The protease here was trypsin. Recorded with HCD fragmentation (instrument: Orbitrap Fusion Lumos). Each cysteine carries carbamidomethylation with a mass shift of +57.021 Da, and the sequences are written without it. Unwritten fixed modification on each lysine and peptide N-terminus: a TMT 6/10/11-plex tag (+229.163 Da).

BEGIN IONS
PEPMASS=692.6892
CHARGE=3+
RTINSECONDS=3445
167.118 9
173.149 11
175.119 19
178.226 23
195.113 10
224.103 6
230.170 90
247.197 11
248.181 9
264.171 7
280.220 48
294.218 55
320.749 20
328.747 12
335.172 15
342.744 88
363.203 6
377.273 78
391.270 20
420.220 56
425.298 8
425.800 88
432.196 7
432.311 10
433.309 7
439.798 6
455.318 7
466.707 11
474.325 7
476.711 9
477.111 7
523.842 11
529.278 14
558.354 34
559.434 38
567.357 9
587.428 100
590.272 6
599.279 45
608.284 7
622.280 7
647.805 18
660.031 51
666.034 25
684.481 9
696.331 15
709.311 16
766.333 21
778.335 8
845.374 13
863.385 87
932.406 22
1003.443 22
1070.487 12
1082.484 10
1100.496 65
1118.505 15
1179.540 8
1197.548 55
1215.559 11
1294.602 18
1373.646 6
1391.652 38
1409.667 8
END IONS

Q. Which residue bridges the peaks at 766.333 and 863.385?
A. For a gap of 97.052, the match is proline (P), with residue mass 97.053.

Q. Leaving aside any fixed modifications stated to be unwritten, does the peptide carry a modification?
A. Yes, as follows: phosphorylation on S7.

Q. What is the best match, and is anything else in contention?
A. KPPPPAS[Phospho]PGSSDSSAR (99%)

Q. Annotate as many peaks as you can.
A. 167.118 = int(PP-CO) | 175.119 = y_1 | 195.113 = int(PP) | 230.170 = cleaved tag | 294.218 = b_1^2+ | 342.744 = b_2^2+ | 363.203 = int(PPPA) | 391.270 = b_3^2+ | 420.220 = y_4 | 432.196 = y_9^2+ | 439.798 = b_4^2+ | 466.707 = y_10-H3PO4^2+ | 523.842 = b_6^2+ | 558.354 = b_7-H3PO4^2+ | 559.434 = a_1 | 587.428 = b_1 | 599.279 = y_13-H3PO4^2+ | 622.280 = y_6 | 647.805 = y_14-H3PO4^2+ | 660.031 = parent-H3PO4^3+ | 684.481 = b_2 | 696.331 = y_15-H3PO4^2+ | 709.311 = y_7 | 766.333 = y_8 | 845.374 = y_9-H2O | 863.385 = y_9 | 932.406 = y_10-H3PO4 | 1003.443 = y_11-H3PO4 | 1100.496 = y_12-H3PO4 | 1197.548 = y_13-H3PO4 | 1294.602 = y_14-H3PO4 | 1391.652 = y_15-H3PO4

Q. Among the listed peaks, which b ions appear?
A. b1, b2, b3, b4 and b6.

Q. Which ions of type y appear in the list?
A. y1, y4, y6, y7, y8 and y9.

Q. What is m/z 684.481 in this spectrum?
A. The peak at m/z 684.481 is b_2: the first 2 residues (KP), charge 1+.